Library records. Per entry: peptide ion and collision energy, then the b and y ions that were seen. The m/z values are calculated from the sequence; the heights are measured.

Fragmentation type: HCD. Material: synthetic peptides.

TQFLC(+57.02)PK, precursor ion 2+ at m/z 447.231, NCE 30
(147.11, 14) [y1]
(230.11, 48) [b2]
(244.17, 63) [y2]
(332.68, 2) [y5^2+]
(377.18, 6) [b3]
(404.20, 40) [y3]
(517.28, 25) [y4]
(664.35, 100) [y5]
(792.41, 6) [y6]

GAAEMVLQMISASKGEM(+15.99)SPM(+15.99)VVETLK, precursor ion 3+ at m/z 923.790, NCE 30
(129.07, 45) [b2]
(147.11, 37) [y1]
(200.10, 100) [b3]
(260.20, 22) [y2]
(329.15, 89) [b4]
(361.24, 50) [y3]
(460.19, 87) [b5]
(490.29, 61) [y4]
(559.25, 100) [b6]
(589.36, 40) [y5]
(672.34, 76) [b7]
(709.36, 21) [b14^2+]
(784.39, 26) [y14^2+]
(800.40, 26) [b8]
(863.42, 89) [y16^2+]
(919.97, 50) [y17^2+]
(931.44, 30) [b9]
(932.51, 45) [y8]
(985.49, 51) [y18^2+]
(1019.54, 31) [y9]
(1041.47, 67) [b20^2+]
(1049.52, 43) [y19^2+]
(1106.06, 65) [y20^2+]
(1352.64, 44) [y12]

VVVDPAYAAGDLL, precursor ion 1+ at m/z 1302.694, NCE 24
(199.14, 2) [b2]
(298.21, 1) [b3]
(413.24, 6) [b4]
(417.23, 1) [y4]
(488.27, 4) [y5]
(510.29, 3) [b5]
(559.31, 13) [y6]
(581.33, 17) [b6]
(722.37, 32) [y7]
(744.39, 83) [b7]
(793.41, 2) [y8]
(815.43, 100) [b8]
(886.47, 77) [b9]
(890.46, 77) [y9]
(943.49, 22) [b10]
(1005.49, 26) [y10]
(1058.52, 64) [b11]
(1104.56, 9) [y11]
(1171.60, 84) [b12]
(1203.63, 1) [y12]